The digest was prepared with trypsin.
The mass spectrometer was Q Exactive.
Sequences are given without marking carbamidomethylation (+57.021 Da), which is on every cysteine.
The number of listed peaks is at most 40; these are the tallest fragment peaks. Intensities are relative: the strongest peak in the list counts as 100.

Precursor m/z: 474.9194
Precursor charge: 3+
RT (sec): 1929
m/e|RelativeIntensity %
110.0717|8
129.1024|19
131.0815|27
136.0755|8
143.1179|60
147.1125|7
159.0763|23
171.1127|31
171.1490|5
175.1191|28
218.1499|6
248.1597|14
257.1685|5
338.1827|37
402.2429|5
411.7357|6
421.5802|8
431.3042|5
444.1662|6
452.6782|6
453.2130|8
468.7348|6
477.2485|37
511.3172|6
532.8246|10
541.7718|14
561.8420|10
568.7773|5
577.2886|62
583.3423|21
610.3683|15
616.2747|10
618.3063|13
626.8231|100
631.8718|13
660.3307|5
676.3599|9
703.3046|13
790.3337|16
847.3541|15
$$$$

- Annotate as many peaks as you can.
  175.1191 = y1, 402.2429 = y3, 660.3307 = y5, 477.2485 = y7++, 541.7718 = y8++, 577.2886 = y9++, 626.8231 = y10++, 676.3599 = y11++, 171.1127 = b2, 468.7348 = y7-NH3++, 568.7773 = y9-NH3++, 618.3063 = y10-NH3++, 143.1179 = a2, 110.0717 = imm(H)

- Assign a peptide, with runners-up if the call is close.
  AVVAEHREELNR (firm)

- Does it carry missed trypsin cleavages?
  1 missed, following R7.

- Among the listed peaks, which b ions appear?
  b2.

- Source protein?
  CBS domain-containing protein (CBS domain-containing protein, A0A0A1I5B3, Saccharum hybrid), residues 185 to 196.